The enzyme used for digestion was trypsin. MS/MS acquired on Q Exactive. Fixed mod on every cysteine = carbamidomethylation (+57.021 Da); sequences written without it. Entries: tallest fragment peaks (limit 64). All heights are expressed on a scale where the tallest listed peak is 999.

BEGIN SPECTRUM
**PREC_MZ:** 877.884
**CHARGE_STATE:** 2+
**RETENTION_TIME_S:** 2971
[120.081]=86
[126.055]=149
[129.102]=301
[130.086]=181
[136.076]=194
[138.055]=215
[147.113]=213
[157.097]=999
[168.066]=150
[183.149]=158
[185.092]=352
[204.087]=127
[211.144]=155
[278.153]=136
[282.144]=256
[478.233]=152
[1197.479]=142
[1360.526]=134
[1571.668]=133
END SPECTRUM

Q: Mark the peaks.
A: {"157.097": "a2", "185.092": "b2", "129.102": "y1-18", "282.144": "b3", "147.113": "y1", "136.076": "immonium Y", "130.086": "y1-17", "183.149": "internal-PL-28", "211.144": "internal-PL", "478.233": "y4", "1197.479": "y10", "278.153": "y2"}

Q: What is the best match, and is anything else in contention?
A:
  SPPLYCDSEIDAEMK | 99%